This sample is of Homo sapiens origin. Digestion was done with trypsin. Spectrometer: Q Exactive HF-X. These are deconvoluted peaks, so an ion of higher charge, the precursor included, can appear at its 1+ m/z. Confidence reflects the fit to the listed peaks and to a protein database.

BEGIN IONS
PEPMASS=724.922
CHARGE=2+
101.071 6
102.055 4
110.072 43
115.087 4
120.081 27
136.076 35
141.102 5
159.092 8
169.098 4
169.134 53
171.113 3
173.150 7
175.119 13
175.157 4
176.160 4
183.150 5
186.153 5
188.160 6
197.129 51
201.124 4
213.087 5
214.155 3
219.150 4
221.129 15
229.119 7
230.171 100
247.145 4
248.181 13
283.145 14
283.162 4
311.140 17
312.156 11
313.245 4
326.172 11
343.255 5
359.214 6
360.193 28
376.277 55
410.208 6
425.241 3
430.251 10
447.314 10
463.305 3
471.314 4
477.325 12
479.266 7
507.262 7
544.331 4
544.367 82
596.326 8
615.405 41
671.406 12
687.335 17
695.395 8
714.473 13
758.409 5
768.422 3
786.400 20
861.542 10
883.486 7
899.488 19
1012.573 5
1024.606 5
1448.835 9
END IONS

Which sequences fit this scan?
- LDPVYFVAPAK[TMT6plex]	high

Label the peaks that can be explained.
376.277 (y1+ +K[TMT6plex]); 447.314 (y2+ +A); 544.367 (y3+ +P); 615.405 (y4+ +A); 714.473 (y5+ +V); 861.542 (y6+ +F); 1024.606 (y7+ +Y); 229.119 (b2+ +LD); 326.172 (b3+ +P); 425.241 (b4+ +V); 201.124 (a2+); 1448.835 (p+); 312.156 (internal-DPV); 360.193 (internal-PVY); 410.208 (internal-VYF); 507.262 (internal-PVYF); 120.081 (imm. F); 136.076 (imm. Y); 230.171 (intact tag)

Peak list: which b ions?
b2, b3 and b4.